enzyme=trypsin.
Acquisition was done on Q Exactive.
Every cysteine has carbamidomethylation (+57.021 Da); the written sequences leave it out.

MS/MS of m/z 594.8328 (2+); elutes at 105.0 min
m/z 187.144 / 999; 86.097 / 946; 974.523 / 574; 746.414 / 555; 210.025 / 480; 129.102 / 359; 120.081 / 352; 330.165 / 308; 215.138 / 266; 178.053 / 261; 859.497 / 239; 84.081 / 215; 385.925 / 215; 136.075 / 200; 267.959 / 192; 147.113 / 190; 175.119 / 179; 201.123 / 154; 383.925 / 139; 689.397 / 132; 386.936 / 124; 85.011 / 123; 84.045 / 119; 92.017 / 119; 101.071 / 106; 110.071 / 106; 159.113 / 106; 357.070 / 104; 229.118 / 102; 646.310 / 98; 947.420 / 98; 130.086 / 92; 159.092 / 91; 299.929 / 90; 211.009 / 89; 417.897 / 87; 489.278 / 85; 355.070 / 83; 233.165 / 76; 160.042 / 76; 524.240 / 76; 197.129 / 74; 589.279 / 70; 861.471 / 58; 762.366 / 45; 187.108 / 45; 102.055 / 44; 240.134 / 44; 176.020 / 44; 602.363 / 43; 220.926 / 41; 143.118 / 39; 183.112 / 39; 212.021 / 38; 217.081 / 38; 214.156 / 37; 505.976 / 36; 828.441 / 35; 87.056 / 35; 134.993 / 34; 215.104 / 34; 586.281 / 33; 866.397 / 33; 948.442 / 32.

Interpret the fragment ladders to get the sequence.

The precursor is at m/z 594.8328, its charge is 2+, and its neutral mass is 1187.651 Da.

y series, C-terminal residue first, counted from water plus a proton (19.018):
y1 175.119: +156.101 = R
y(n) 489.278: +314.159 = possibly K + W
y(n) 602.363: +113.085 = L/I
y(n) 689.397: +87.034 = S
y(n) 746.414: +57.017 = G
y(n) 859.497: +113.083 = L/I
y(n) 974.523: +115.026 = D
What is left from the last y ion to MH+: 214.14 = possibly L/I + T

b ions read from the N-terminal end; the starting point is a proton (1.007):
b2 215.138: +214.131 = possibly L/I + T
b3 330.165: +115.027 = D
b(n) 828.441: +498.276 = unidentified residues
Final b -> MH+ less water: 342.21 = unidentified residues

Given the precursor mass, the b ion at 828.441 and the y ion at 489.278 break bonds that are 128.05 apart: Q
Given the precursor mass, the b ion at 828.441 and the y ion at 175.119 break bonds that are 186.11 apart: possibly S + V

Partial sequence: <gap 214.131>DLGSLQ<gap 186.11>R. L is written for L/I.

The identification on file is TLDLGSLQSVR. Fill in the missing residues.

- TL: calculated 214.132, observed 214.131
- SV: calculated 186.100, observed 186.11
Its calculated mass is 1187.651 Da, and the precursor gives 1187.651.

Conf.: high
Peak annotations: immonium Q-NH3 84.045, immonium L/I 86.097, immonium Q 101.071, int. SV-CO 159.113, y1 175.119, int. SL-H2O 183.112, int. SV 187.108, a2 187.144, b2-H2O 197.129, int. SL 201.123, b2 215.138, int. LD 229.118, b3 330.165, y4 489.278, y5 602.363, y6 689.397, y7 746.414, b8 828.441, y8 859.497, y9 974.523